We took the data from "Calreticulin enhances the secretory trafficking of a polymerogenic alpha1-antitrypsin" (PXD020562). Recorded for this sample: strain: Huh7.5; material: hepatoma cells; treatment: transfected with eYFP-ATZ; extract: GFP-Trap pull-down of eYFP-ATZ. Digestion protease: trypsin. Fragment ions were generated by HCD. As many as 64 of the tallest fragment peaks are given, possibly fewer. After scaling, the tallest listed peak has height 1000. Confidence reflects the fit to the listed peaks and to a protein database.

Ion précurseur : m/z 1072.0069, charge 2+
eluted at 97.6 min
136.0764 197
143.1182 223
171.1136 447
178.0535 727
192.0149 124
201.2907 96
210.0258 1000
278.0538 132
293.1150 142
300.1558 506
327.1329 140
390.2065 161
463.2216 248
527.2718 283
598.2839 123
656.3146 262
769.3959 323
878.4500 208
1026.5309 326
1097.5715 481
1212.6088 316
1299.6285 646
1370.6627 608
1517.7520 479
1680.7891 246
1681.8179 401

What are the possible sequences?
AVEYYFASDASAVIEHTNR
Posterior probability: 99%

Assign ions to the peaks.
136.08,Imm-Y
143.12,a2
171.11,b2
293.12,EY internal
300.16,b3
327.13,YY internal
390.21,y3
463.22,b4
527.27,y4
598.28,y11-17^2
656.31,y5
769.40,y6
1026.53,y9
1097.57,y10
1212.61,y11
1299.63,y12
1370.66,y13
1517.75,y14
1680.79,y15

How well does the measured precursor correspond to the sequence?
The error is -1.2 ppm relative to the theoretical m/z of 1072.0082.

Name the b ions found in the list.
b2, b3 and b4.

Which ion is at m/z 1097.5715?
The signal at m/z 1097.5715 corresponds to y10, namely the last 10 residues (ASAVIEHTNR), charge 1+.